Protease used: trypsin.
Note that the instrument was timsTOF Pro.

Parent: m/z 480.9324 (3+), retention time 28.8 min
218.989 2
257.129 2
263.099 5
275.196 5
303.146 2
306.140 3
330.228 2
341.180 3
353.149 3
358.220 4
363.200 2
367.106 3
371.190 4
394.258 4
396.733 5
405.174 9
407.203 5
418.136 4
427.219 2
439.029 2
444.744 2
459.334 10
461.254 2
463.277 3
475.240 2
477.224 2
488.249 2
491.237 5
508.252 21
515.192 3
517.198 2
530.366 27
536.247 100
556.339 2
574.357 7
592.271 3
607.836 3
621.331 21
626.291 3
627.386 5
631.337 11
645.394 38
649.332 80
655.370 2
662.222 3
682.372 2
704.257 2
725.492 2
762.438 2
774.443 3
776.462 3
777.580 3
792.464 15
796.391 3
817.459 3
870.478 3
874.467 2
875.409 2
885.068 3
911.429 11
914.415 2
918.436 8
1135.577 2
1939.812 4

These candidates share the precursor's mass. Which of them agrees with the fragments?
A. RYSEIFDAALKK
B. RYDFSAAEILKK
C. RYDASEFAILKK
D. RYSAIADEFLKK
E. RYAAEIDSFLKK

Option A.

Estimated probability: 99%
Explained peaks: {"y4": 459.334, "y5": 530.366, "y6": 645.394, "y7": 792.464, "y7²⁺": 396.733, "b3": 407.203, "b4": 536.247, "b5": 649.332, "b6": 796.391, "b7": 911.429, "y6-H2O": 627.386, "y7-H2O": 774.443, "b2-NH3": 303.146, "a4": 508.252, "internal DAAL": 371.190, "internal FDAA": 405.174}